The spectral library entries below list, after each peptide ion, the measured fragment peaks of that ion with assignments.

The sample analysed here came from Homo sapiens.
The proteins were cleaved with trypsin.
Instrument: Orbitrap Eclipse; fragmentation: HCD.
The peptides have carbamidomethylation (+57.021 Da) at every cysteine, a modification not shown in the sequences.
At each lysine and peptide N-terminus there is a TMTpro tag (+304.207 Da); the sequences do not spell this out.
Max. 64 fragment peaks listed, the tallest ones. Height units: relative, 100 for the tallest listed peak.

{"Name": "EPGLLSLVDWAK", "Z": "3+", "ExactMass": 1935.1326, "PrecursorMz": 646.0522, "Mz": [120.080,136.075,159.091,173.128,181.609,181.616,183.112,185.164,201.123,230.170,233.164,233.180,242.150,243.133,274.118,286.689,296.196,302.113,305.214,323.224,328.186,337.213,351.211,352.237,404.282,406.261,407.753,416.266,418.298,420.241,434.256,442.264,450.270,451.269,451.319,473.303,489.800,491.314,522.356,533.325,562.387,572.372,588.330,590.382,662.342,673.419,701.414,703.466,705.409,708.435,720.492,747.420,748.421,814.497,818.493,823.462,831.525,883.518,901.529,922.528,978.593,996.601,1014.614,1228.709], "int": [41.7,10.3,44.1,17.2,28.8,5.5,9.8,5.6,16.1,11.4,14.6,5.9,7.6,9.1,8.5,8.1,7.8,7.5,20.5,5.3,5.9,5.8,15.3,23.6,18.3,5.2,7.2,6.5,12.0,5.3,84.4,18.1,7.3,17.6,86.5,8.8,6.2,20.5,82.4,6.0,9.8,14.3,71.2,100.0,7.9,15.1,97.8,60.2,12.6,27.7,7.8,9.5,10.6,19.8,5.8,28.4,62.6,56.0,23.6,8.9,10.4,6.4,5.2,11.5], "assignment": ["","","immonium W","internal LS-CO","","","internal LS-H2O","","internal LS","","","","","","internal DW-CO","","","internal DW","tag ion","","internal LVD","","","","","a1","","","","","b1","","","","y1","","","","y2","","","","b3","","","a4","b4","","","y3","","","","b5","","y4","","b6-H2O","b6","y5","","b7-H2O","b7","b9"]}
ID confidence: very strong, 99%

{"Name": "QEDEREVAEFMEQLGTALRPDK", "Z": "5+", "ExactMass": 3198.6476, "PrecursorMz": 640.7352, "Mz": [112.175,112.221,112.235,112.247,112.273,112.285,118.376,118.395,118.426,118.437,118.491,120.080,125.062,125.066,125.096,125.107,140.184,140.209,140.230,140.244,148.838,148.876,148.891,158.283,158.325,180.061,180.084,180.123,181.612,192.779,206.729,206.802,222.322,222.355,255.096,281.508,306.490,386.137,418.296,436.705,451.318,467.294,470.281,502.313,519.816,552.837,581.347,631.317,637.889,663.398,677.342,681.841,695.840,701.917,727.373,730.856,756.376,769.374,834.895,857.222,885.418,899.413,963.444,1887.717], "int": [6.0,6.2,6.5,11.5,6.2,5.6,6.1,10.4,6.9,8.7,5.6,21.1,6.0,5.9,6.9,8.0,5.4,6.9,6.3,6.3,5.4,5.9,7.9,6.3,7.5,5.4,8.4,5.5,100.0,6.0,6.7,7.3,7.4,6.6,9.3,5.4,5.5,7.4,7.9,5.4,13.4,5.6,10.8,6.2,5.8,7.2,60.6,5.7,20.4,7.4,6.9,7.1,52.7,8.0,7.6,6.3,5.7,48.9,18.7,5.5,7.8,7.8,12.4,5.7], "assignment": ["","","","","","","","","","","","immonium F","","","","","","","","","","","","","","","","","","","","","","","","","","","","","y1","","","y6++","","y7++","y8++","b8++","y9++","y3","b3","","b9++","y10++","","","","b10++","b11++","","","b12++","b13++",""]}
ID confidence: very strong, 99%

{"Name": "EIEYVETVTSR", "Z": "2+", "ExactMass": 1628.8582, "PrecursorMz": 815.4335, "Mz": [110.071,112.486,136.075,140.533,148.839,148.844,148.849,148.853,148.858,148.864,148.869,148.873,148.878,148.883,148.887,158.092,175.118,181.607,181.614,213.086,230.169,233.179,245.123,305.213,323.224,346.170,363.196,406.260,420.225,434.255,462.265,469.759,475.218,547.337,563.312,590.381,676.381,692.352,791.421,793.420,806.429,811.448,839.442,938.510,954.484,1067.554,1083.527,1168.604,1196.612,1382.681,1397.682,1400.699,1430.715,1451.704,1452.698,1454.706,1456.724,1457.722,1468.722,1469.723,1472.733,1474.740,1497.720,1502.730], "int": [8.3,4.9,8.2,5.5,6.0,10.1,11.4,12.4,30.2,33.2,13.8,11.7,10.9,6.9,7.1,6.9,24.0,19.3,23.7,6.0,15.3,8.2,4.8,5.8,6.3,10.6,5.9,6.4,7.6,35.4,5.0,7.6,7.4,7.1,44.9,6.6,30.2,5.2,9.9,7.1,16.5,6.4,34.9,15.1,37.3,14.9,18.9,7.8,31.7,5.7,7.6,12.8,8.0,11.4,15.1,8.4,12.2,18.8,46.1,80.6,58.0,100.0,4.8,5.8], "assignment": ["","","immonium Y","","","","","","","","","","","","","y1-NH3","y1","","","","","","y2-NH3","tag ion","","y3-NH3","y3","a1","","b1","y4","","","b2","y5","","b3","y6","y7","","precursor-H2O++","a4","b4","b5","y8","b6","y9","b7","y10","","","","","","","","","","","","","","",""]}
ID confidence: very strong, 99%

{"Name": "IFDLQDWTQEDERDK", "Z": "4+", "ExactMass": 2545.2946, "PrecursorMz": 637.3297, "Mz": [110.071,112.053,112.065,112.067,112.081,112.097,112.143,118.203,118.221,118.238,118.248,120.080,124.856,124.860,124.898,124.901,124.908,124.912,139.977,140.035,148.587,148.650,158.080,159.091,168.443,179.859,181.611,192.476,192.491,192.649,206.469,206.477,239.353,239.454,259.003,280.906,281.023,281.035,334.438,418.297,426.248,451.279,451.319,535.800,548.281,565.364,612.310,618.374,658.387,662.835,680.391,680.432,709.402,731.460,755.874,793.477,801.406,813.387,840.443,877.416,921.533,933.536,1036.554,1350.605], "int": [11.4,7.3,10.7,7.0,7.2,6.7,6.8,8.9,6.8,7.5,7.3,9.4,7.0,9.3,8.7,7.1,7.5,7.0,7.4,8.1,7.8,7.5,10.1,16.2,8.0,7.7,93.2,6.9,8.0,7.7,7.1,9.1,6.8,7.3,8.1,6.9,8.0,7.2,7.8,27.9,23.6,11.6,13.8,6.7,7.5,9.7,12.1,7.3,7.3,39.2,100.0,8.5,11.5,8.0,25.8,17.9,7.0,38.1,8.6,13.8,9.2,13.2,8.7,6.8], "assignment": ["","","","","","","","","","","","immonium F","","","","","","","","","","","","immonium W","","","","","","","","","","","","","","","","b1","y4++","","y1","","y6++","b2","y7++","","","y8++","b3","","","","y9++","b4","","y10++","","y11++","b5","","b6",""]}
ID confidence: very strong, 99%

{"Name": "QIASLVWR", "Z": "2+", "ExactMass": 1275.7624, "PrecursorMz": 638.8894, "Mz": [110.071,112.617,112.653,112.708,118.787,118.882,118.895,125.475,125.478,125.551,125.592,140.675,158.092,159.091,175.114,175.119,180.680,181.609,181.616,193.349,223.155,229.108,230.170,232.176,240.745,272.160,299.150,305.215,327.145,343.711,344.172,361.199,405.277,433.273,450.314,460.267,484.312,546.356,573.352,605.394,617.394,660.382,686.416,704.426,731.419,789.513,799.499,817.510,844.503,916.578,972.561,1047.606,1098.613,1101.615,1102.620,1103.622,1104.624,1115.633,1116.633,1119.643,1120.648,1121.651,1146.637,1148.634], "int": [7.6,5.0,4.8,5.1,5.7,5.0,5.4,5.3,4.5,4.4,4.4,4.6,6.9,16.7,5.1,51.9,4.7,52.9,6.1,4.7,4.6,6.0,11.0,5.4,4.6,4.7,6.5,11.1,8.4,6.9,21.3,10.1,4.4,26.9,4.7,8.1,5.1,7.6,4.4,7.8,12.7,6.3,20.9,21.8,9.7,4.4,13.1,24.5,17.7,16.6,5.0,10.2,9.7,4.7,5.2,8.8,13.2,42.4,100.0,59.5,61.9,90.6,5.9,4.7], "assignment": ["","","","","","","","","","","","","y1-NH3","immonium W","","y1","","","","","","","","","","internal IAS","","tag ion","","","y2-NH3","y2","a1","b1","","y3","","b2","y4","","b3","y5","b4-H2O","b4","y6","a5","b5-H2O","b5","y7","b6","","","","","","","","","","","","","",""]}
ID confidence: very strong, 99%